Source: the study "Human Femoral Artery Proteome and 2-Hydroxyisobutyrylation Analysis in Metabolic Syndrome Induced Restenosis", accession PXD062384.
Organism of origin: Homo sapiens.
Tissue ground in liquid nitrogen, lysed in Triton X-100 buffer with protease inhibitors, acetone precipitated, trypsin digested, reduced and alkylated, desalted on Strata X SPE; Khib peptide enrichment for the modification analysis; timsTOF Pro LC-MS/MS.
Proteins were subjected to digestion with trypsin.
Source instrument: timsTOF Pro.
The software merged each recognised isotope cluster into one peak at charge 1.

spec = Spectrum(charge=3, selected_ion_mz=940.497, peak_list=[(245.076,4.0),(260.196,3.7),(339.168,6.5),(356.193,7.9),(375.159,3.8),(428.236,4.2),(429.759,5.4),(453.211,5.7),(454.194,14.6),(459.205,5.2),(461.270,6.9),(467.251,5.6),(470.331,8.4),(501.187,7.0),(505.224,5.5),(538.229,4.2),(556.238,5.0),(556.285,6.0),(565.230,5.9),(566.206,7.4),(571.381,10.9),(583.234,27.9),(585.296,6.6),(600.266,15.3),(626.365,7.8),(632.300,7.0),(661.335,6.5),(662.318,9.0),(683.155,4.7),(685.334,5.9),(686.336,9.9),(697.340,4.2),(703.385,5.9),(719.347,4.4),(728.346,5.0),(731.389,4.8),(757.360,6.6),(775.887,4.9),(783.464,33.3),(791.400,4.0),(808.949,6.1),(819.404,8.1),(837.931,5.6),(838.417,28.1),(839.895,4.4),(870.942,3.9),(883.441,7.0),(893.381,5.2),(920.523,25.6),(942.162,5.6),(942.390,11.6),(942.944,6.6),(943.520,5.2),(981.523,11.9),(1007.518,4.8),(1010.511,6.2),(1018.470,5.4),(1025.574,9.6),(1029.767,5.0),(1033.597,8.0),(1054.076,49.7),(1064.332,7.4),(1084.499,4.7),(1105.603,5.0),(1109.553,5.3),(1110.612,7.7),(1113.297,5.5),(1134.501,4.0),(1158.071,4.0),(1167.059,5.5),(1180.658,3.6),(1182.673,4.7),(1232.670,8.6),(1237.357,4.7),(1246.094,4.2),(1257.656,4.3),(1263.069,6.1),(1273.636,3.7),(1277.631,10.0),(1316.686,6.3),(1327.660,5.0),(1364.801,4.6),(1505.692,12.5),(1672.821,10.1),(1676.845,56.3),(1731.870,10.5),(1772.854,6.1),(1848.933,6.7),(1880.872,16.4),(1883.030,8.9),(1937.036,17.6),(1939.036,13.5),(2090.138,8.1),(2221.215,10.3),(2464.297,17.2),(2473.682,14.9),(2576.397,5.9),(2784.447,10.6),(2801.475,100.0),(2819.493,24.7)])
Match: QNLDELGIGTYHNIAFIHPDTPIIK
Estimated confidence: 99%
Other candidates: none
Chemical formula: C129H199N33O38 | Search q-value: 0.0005 | Species: Homo sapiens | Observed mass: 2818.469 Da | Order taken from the database: Q1-L3, D4-E5, G9-N13, P19-D20, P22-I23, I24-K25
Peak labels:
  1054.08 y19²⁺
  783.46 y7
  583.23 b5-NH3
  920.52 y8
  2819.49 precursor
  1937.04 y17
  2464.30 y22
  600.27 b5
  454.19 b4-NH3
  571.38 y5
  1025.57 y18²⁺
  662.32 b12-H2O²⁺
  1232.67 y22²⁺
  470.33 y4
  2090.14 y19-NH3
  1033.60 y9
  356.19 b3
  626.37 y11²⁺
  1110.61 y20²⁺
  883.44 b8
  339.17 b3-NH3
  1010.51 b18-NH3²⁺
  453.21 b4-H2O
  1167.06 b21-NH3²⁺
  728.35 b13²⁺
  775.89 b14-H2O²⁺
  1364.80 y12
  719.35 b13-H2O²⁺
  260.20 y2
  1180.66 y10